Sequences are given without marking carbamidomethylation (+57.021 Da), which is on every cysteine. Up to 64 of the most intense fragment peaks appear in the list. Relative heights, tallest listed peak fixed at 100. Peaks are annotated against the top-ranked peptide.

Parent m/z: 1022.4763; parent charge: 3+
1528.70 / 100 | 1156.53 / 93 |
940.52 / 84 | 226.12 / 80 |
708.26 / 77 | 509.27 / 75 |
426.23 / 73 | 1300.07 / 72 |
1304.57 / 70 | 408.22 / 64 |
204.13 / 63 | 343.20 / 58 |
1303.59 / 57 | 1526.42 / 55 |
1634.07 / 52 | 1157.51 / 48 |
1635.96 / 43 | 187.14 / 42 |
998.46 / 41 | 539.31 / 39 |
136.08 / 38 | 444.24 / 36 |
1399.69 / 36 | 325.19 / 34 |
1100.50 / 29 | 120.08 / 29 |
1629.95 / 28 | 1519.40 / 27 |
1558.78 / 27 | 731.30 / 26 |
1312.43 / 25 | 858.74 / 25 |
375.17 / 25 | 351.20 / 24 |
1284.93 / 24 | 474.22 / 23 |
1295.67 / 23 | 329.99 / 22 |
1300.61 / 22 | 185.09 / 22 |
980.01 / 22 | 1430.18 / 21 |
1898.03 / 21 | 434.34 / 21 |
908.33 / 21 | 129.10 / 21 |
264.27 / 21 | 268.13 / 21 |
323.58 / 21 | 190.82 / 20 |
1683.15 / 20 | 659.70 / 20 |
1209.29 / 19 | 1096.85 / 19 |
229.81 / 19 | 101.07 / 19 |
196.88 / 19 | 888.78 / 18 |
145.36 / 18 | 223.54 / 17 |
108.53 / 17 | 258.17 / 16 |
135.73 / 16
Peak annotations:
101.07 Imm-Q
120.08 Imm-F
129.10 y1-H2O
136.08 Imm-Y
187.14 a2
204.13 y2
325.19 b3-H2O
343.20 b3
375.17 internal TIC
408.22 y4
426.23 b4-H2O
444.24 b4
509.27 y5
539.31 b5-H2O
708.26 internal PSMYND
998.46 y9
1156.53 y11
1303.59 y12
1528.70 y14
Sequence: TIQTICLPSMYNDPQFGTSCEITGFGK (very likely)
PTMs: only the fixed ones
Chemical formula: C133H205N33O44S3
Matched intensity: 43%
Organism: Homo sapiens
Neutral mass: 3064.407 Da
Residues the ladder does not order: T1-Q3, I5-D13, P14-Q15, G17-T18, S19-I22, G24-F25, G26-K27

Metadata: Taxonomy: Homo sapiens. The study characterizes the extracellular matrix (ECM) composition of proliferative and dormant head and neck squamous cell carcinoma (HEp-3) xenografts to identify ECM niche components that instruct tumor cell dormancy. The described design also includes dormant D-HEp3 tumors with control versus DDR1 knockdown (4 tumors each). Sample details: strain: HEp-3; material: xenograft tumor tissue; health: head and neck squamous cell carcinoma; extract: ECM-enriched insoluble fraction (decellularized). Enzymatic digestion was performed using trypsin. Which instrument? LTQ Orbitrap Velos.